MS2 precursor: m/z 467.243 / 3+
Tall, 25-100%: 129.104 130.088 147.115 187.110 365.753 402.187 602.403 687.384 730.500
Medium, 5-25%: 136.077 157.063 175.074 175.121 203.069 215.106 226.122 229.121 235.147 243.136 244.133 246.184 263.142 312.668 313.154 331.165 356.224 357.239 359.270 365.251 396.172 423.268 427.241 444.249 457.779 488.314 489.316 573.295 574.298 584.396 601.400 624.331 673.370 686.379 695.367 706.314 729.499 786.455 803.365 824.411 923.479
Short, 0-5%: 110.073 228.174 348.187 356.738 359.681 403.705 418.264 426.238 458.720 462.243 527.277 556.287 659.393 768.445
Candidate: DVVYVEAPSGHAR, 99%
Chemical formula: C61H94N18O20
Bonds covered: 7 of 12
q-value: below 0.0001
Protein's organism: Leuconostoc gasicomitatum
Order not fixed by the main ion series: D1-V2, V3-Y4, S9-A12
Ions assigned:
* 110.073 = imm. H
* 136.077 = imm. Y
* 175.121 = y1
* 187.110 = a2
* 215.106 = b2
* 312.668 = y6 2+
* 348.187 = y7 2+
* 403.705 = y8-H2O 2+
* 462.243 = y9 2+
* 527.277 = y5
* 624.331 = y6
* 695.367 = y7
* 824.411 = y8
* 923.479 = y9

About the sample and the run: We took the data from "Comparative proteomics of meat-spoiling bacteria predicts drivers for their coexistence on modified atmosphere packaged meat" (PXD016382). Sample details: material: bacterial cells; medium: meat simulation medium; time: exponential growth phase. Protease used: trypsin. Instrument: Q Exactive HF-X, HCD.